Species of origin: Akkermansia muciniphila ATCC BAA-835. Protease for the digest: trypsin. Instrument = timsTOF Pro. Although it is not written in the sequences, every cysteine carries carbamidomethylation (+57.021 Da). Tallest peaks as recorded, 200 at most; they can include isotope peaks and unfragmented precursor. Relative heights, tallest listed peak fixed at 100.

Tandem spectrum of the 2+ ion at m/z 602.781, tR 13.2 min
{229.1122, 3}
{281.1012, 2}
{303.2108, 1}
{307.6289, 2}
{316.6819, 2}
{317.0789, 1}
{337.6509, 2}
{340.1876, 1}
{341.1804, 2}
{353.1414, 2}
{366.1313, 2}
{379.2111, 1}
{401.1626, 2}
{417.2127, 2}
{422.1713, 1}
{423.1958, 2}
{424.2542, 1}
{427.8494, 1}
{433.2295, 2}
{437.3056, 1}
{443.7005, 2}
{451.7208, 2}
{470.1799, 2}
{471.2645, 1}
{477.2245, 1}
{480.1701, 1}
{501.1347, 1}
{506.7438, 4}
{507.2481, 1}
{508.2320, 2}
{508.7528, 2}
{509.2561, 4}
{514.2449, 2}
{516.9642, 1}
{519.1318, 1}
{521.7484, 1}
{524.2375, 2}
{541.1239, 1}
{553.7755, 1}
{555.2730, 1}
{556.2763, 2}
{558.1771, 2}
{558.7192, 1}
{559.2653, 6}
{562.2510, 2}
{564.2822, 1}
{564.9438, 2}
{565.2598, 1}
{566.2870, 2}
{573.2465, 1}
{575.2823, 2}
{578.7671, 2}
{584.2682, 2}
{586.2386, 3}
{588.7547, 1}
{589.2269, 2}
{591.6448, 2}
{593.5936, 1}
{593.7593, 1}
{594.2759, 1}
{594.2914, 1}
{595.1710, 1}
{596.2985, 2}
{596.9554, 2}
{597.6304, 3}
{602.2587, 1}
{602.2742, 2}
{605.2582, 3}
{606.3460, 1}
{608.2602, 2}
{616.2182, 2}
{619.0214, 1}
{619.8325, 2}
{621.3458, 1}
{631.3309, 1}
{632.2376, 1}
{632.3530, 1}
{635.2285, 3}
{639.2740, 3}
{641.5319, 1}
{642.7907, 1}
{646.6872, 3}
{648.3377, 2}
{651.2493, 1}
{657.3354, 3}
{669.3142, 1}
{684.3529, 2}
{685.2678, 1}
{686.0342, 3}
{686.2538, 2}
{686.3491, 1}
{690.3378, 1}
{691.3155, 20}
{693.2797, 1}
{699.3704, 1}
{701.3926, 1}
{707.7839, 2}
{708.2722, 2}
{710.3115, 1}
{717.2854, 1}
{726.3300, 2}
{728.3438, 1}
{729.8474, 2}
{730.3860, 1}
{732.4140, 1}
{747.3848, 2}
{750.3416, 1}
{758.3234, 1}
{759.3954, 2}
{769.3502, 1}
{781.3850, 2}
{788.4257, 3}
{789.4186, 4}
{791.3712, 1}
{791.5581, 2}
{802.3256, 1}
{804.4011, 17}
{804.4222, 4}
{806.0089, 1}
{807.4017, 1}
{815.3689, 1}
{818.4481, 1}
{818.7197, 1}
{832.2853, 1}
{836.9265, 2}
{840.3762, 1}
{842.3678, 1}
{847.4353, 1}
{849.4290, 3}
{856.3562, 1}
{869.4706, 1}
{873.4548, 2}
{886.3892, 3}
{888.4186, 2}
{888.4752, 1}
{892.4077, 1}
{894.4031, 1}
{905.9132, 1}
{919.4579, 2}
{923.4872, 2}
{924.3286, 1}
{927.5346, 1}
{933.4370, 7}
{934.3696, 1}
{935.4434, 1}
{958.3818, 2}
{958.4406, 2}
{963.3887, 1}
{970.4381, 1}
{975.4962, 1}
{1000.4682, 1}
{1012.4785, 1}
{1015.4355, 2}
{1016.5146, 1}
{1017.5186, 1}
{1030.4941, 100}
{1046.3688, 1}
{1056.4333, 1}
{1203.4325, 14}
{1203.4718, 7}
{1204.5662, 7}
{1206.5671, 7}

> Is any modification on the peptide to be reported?
No, none to report.

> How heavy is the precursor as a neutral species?
1203.547 Da = 2 × (m/z − 1.00728).

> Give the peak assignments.
mz,ion
1030.4941,y8+
691.3155,y5+
804.4011,y6+
933.4370,y7+
559.2653,y9++
506.7438,y8-H2O++
401.1626,b4+
337.6509,y5-NH3++
514.2449,b5+
594.2759,parent-NH3++
507.2481,y8-H2O++ 13C
1012.4785,y8-H2O+
340.1876,int. PEI
555.2730,int. PEISQ

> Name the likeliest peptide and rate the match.
SSPEISQWDR (confidence 0.98)

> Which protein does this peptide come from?
Aspartyl/glutamyl-tRNA(Asn/Gln) amidotransferase subunit B (gatB, B2UMA7), residues 72 to 81.

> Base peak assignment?
The peak at m/z 1030.4941 belongs to y8+, i.e. the last 8 residues (PEISQWDR), charge 1+.

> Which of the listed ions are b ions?
b4 and b5.

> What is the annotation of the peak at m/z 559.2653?
Identity of m/z 559.2653: y9++ - the last 9 residues (SPEISQWDR), charge 2+.